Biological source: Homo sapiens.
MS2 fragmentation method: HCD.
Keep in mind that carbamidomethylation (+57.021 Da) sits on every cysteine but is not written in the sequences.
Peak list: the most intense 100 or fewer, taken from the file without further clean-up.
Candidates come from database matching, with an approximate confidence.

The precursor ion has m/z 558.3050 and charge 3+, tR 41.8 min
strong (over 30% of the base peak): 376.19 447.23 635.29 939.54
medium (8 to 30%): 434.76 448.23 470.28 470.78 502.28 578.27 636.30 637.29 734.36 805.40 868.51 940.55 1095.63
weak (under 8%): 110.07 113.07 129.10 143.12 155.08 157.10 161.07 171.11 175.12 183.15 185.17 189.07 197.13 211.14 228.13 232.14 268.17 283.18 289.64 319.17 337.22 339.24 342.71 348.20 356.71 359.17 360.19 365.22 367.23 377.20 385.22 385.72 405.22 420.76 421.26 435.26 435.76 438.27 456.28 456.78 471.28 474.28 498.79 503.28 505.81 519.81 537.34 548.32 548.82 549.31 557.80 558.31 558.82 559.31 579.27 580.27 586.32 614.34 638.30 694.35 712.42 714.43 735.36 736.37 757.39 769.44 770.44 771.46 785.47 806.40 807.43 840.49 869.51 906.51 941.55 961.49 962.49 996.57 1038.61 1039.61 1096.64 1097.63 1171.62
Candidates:
  PGPLHPLGVAVGMAGSGR - 99%
Molecular formula: C73H121N23O20S | Theoretical neutral mass: 1671.8879 Da | Error: +3.2 ppm | Matched intensity: 87% | Backbone bonds with an ion: 14 of 17
Assigned peaks: imm H = 110.07, int GV-CO = 129.10, int LG-CO = 143.12, b2+ = 155.08, int GV = 157.10, int GM-CO = 161.07, int LG = 171.11, y1+ = 175.12, int PL-CO = 183.15, int GM = 189.07, int PL = 211.14, int GVA = 228.13, y2+ = 232.14, int GPL = 268.17, y6++ = 289.64, y3+ = 319.17, a4+ = 337.22, int PLH = 348.20, b7++ = 356.71, y4-NH3+ = 359.17, b4+ = 365.22, int PLGV = 367.23, y4+ = 376.19, y4+ 13C = 377.20, b8++ = 385.22, b8++ 13C = 385.72, int GPLH = 405.22, b9++ = 434.76, b9++ 13C = 435.26, b9++ 13C2 = 435.76, int PLGVA = 438.27, y5+ = 447.23, y5+ 13C = 448.23, b10++ = 470.28, b10++ 13C = 470.78, b10++ 13C2 = 471.28, a5+ = 474.28, b5+ = 502.28, b5+ 13C = 503.28, b11++ = 519.81, int PLGVAV = 537.34, b12++ = 548.32, precursor+++ = 558.31, y6+ = 578.27, y6+ 13C = 579.27, y13++ = 586.32, y7+ = 635.29, y7+ 13C = 636.30, b7+ = 712.42, y8+ = 734.36, y8+ 13C = 735.36, y8+ 13C2 = 736.37, b8+ = 769.44, b8+ 13C = 770.44, y9+ = 805.40, y9+ 13C = 806.40, b9+ = 868.51, b9+ 13C = 869.51, b10+ = 939.54, b10+ 13C = 940.55, b10+ 13C2 = 941.55, y11+ = 961.49, y11+ 13C = 962.49, b11+ = 1038.61, b11+ 13C = 1039.61, b12+ = 1095.63, b12+ 13C = 1096.64, b12+ 13C2 = 1097.63, y13+ = 1171.62